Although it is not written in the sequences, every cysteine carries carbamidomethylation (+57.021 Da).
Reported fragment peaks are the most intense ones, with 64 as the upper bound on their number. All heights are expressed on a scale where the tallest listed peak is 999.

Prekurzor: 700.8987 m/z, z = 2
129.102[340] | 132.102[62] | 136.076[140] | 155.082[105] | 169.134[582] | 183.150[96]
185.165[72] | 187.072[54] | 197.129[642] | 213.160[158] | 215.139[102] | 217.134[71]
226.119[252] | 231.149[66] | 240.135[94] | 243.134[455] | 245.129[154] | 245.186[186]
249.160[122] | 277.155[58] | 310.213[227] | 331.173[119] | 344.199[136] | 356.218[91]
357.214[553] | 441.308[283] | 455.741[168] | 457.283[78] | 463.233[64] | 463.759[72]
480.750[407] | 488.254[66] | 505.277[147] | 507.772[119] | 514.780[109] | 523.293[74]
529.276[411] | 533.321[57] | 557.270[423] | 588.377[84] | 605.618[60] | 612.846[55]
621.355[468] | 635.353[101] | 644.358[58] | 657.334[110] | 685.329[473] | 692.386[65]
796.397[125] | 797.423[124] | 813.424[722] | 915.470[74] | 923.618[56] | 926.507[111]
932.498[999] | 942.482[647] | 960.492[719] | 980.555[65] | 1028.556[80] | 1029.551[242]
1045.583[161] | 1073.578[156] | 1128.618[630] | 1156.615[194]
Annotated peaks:
132.102 y1
245.186 y2
441.308 y4
588.377 y5
331.173 b3
557.270 b5
685.329 b6
813.424 b7
960.492 b8
480.750 b8^2
529.276 b9^2
1156.615 b10
635.353 b11^2
796.397 b7-17
942.482 b8-18
657.334 a6
932.498 a8
1128.618 a10
692.386 p-17^2
310.213 internal PVL
344.199 internal FPV
457.283 internal FPVL
Best hit: RSSPEQKFPVLL
Confidence: almost certain, 99%
Modifications: none
Molecular formula: C64H105N17O18
Calculated monoisotopic mass: 1399.7823 Da
Mass error: +0.4 ppm
Matched intensity: 51%
Cleavages seen: 8 of 11
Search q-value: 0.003
Protein match: dolichyl-phosphate beta-glucosyltransferase (algn-5, Q8WSL9)
Location: 55-66
Measured neutral mass: 1399.783 Da

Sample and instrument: organism=Caenorhabditis elegans. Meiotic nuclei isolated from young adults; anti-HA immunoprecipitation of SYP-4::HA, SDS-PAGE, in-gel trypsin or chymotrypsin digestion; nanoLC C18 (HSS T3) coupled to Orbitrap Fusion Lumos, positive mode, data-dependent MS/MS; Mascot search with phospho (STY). Experimental condition: strain: syp-4::ha(ie29); gfp::cosa-1(meIs8); genotype: HA-tagged SYP-4, GFP-tagged COSA-1; material: meiotic nuclei from germline; time: young adult (48 hours after L1); medium: peptone-enriched nematode growth medium with E. coli OP50; treatment: bait: anti-HA antibody (SYP-4::HA); extract: anti-HA immunoprecipitation, in-gel digestion. The sample was digested using chymotrypsin.